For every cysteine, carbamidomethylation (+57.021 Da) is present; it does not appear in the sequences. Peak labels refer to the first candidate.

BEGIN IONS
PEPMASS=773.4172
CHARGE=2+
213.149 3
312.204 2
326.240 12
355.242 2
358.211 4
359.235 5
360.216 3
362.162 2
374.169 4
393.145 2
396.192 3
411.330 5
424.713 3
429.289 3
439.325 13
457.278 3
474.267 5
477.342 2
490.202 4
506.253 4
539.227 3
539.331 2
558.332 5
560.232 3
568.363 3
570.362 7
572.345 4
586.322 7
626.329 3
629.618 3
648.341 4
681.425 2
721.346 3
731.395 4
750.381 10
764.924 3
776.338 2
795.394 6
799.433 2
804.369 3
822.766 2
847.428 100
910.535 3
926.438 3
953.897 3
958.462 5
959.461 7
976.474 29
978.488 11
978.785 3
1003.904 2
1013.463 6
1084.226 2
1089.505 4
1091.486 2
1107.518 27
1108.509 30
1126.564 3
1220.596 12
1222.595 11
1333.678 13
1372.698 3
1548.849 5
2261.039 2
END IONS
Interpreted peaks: [(359.235, "y3 +ALR"), (474.267, "y4 +D"), (750.381, "y6 +FE"), (847.428, "y7 +P"), (976.474, "y8 +E"), (1107.518, "y9 +M"), (1220.596, "y10 +L"), (1333.678, "y11 +I"), (326.240, "b3 +LVI"), (439.325, "b4 +L"), (570.362, "b5 +M"), (958.462, "y8-H2O"), (959.461, "y8-NH3"), (1089.505, "y9-H2O"), (411.330, "a4"), (374.169, "internal-EPF"), (560.232, "internal-PFEDA")]
Best hit: LVILMEPFEDALR
Confidence: near certain, 99%
Other candidates: n/a
Calculated monoisotopic mass: 1544.8273 Da
Precursor mass error: -4.8 ppm
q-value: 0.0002
From protein: Long-chain-fatty-acid--CoA ligase 6 (Acsl6, Q91WC3)
Position in protein: 223-235
Organism: Mus musculus
Neutral mass: 1544.820 Da
Order not fixed by the main ion series: L1-V2, F8-E9, A11-R13

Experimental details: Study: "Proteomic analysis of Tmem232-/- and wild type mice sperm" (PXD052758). organism=Mus musculus. Sample conditions: material: sperm from caudal epididymis; time: 8 weeks old; multiplexed genotypes: Tmem232 knockout and wild type. Enzyme: trypsin. Mass spectrometer: timsTOF Pro. The software merged each recognised isotope cluster into one peak at charge 1.